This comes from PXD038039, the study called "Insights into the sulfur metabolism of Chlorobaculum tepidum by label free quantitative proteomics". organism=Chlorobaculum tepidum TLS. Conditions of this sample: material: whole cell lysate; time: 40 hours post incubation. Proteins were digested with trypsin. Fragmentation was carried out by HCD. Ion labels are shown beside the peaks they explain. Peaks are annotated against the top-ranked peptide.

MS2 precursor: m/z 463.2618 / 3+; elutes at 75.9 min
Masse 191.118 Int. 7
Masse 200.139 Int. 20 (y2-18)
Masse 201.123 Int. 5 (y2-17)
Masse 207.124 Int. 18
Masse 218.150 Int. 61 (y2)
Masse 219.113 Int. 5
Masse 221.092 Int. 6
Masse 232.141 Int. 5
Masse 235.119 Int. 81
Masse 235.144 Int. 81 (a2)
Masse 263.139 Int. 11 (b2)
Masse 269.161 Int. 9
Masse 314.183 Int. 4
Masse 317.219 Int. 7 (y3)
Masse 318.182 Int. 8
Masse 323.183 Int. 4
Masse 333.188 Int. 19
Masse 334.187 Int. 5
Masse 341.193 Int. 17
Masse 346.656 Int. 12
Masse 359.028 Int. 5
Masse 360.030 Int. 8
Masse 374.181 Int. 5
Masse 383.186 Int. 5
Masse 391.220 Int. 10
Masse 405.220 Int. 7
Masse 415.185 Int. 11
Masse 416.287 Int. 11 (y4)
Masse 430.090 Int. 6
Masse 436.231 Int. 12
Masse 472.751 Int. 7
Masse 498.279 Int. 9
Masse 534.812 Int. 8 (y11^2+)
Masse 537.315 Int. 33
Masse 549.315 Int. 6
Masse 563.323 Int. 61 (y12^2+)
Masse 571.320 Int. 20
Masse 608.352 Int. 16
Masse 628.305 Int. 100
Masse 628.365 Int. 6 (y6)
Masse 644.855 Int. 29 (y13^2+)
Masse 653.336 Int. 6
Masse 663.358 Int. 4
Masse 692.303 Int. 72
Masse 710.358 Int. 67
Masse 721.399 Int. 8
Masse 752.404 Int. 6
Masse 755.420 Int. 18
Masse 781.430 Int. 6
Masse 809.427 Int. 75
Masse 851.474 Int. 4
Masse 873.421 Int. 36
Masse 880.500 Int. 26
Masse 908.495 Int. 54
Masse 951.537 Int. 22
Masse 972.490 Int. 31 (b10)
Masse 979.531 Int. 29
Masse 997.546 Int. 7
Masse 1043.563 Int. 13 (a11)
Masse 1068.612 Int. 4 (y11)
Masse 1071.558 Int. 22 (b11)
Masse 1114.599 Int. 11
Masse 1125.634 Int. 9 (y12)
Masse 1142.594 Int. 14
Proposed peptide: VYGGGGIRPDVVAK
Probability: 99%
Mods: none | Chemical formula: C62H102N18O18 | Error: +1.2 ppm | Matched intensity: 29% | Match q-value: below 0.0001 | Organism: Chlorobaculum tepidum | Residues whose order the peaks leave open: G4-R8, P9-D10, A13-K14